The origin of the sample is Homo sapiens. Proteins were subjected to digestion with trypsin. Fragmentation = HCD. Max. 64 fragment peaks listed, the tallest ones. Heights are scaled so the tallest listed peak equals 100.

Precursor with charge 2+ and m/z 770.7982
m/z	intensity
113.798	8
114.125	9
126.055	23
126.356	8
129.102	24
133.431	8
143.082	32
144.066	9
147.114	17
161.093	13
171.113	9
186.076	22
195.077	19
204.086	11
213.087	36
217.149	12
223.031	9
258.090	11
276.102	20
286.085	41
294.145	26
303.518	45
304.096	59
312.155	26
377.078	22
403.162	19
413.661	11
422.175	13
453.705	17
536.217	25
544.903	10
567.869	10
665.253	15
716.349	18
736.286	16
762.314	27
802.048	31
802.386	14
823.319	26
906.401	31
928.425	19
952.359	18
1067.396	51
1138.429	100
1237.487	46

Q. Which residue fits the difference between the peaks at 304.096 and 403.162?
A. It works out to 99.066, which fits valine (V) (residue mass 99.068).

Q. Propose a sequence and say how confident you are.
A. (ac)-TC(cam)VADESAENC(cam)DK
P(correct): 0.90

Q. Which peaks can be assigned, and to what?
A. 129.102: y1-H2O | 144.066: b1 | 147.114: y1 | 171.113: int(VA) | 276.102: a2 | 286.085: b2-H2O | 304.096: b2 | 403.162: b3 | 422.175: y3 | 536.217: y4 | 665.253: y5 | 736.286: y6 | 823.319: y7 | 952.359: y8 | 1067.396: y9 | 1138.429: y10 | 1237.487: y11

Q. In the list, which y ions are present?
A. y1, y3, y4, y5, y6, y7, y8, y9, y10 and y11.

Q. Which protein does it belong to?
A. Albumin (ALB, P02768), residues 76 to 88.